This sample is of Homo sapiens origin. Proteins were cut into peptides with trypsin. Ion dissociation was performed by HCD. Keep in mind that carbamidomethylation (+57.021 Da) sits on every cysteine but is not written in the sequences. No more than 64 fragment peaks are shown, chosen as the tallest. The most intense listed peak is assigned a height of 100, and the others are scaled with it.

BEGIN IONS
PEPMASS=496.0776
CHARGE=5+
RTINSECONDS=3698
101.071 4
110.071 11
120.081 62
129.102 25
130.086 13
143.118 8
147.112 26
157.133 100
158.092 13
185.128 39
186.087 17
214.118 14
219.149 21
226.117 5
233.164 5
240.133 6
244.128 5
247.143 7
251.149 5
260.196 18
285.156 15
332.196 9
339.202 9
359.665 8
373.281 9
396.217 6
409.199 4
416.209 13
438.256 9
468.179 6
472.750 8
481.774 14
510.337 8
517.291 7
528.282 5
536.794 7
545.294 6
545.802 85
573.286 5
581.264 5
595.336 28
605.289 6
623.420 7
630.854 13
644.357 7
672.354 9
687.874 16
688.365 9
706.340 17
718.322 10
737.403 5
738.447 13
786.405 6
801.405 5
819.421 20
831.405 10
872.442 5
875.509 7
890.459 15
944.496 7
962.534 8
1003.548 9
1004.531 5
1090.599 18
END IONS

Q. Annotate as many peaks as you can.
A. 147.11 -> y1 +K | 260.20 -> y2 +L | 373.28 -> y3 +L | 510.34 -> y4 +H | 623.42 -> y5 +I | 738.45 -> y6 +D | 875.51 -> y7 +H | 438.26 -> y7^2 | 962.53 -> y8 +S | 481.77 -> y8^2 | 517.29 -> y9^2 +A | 1090.60 -> y10 +G | 545.80 -> y10^2 | 595.34 -> y11^2 +V | 630.85 -> y12^2 +A | 687.87 -> y13^2 +N | 737.40 -> y14^2 +V | 185.13 -> b2 +AL | 332.20 -> b3 +F | 890.46 -> b8 | 1003.55 -> b9 +I | 644.36 -> b12^2 +VNA | 129.10 -> y1-H2O | 130.09 -> y1-NH3 | 536.79 -> y10-H2O^2 | 528.28 -> b5-H2O | 872.44 -> b8-H2O | 157.13 -> a2 | 158.09 -> internal-NA-CO | 186.09 -> internal-NA | 214.12 -> internal-VN | 219.15 -> internal-FV-CO | 244.13 -> internal-DK | 247.14 -> internal-FV | 251.15 -> internal-IH | 285.16 -> internal-VNA | 110.07 -> imm(H) | 120.08 -> imm(F)

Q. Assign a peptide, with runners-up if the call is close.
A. ALFVDKDTIVNAVGASHDIHLLK
Assignment confidence: confident, 99%
Other possibilities: none

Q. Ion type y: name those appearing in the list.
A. y1, y2, y3, y4, y5, y6, y7, y8, y9, y10, y11, y12, y13 and y14.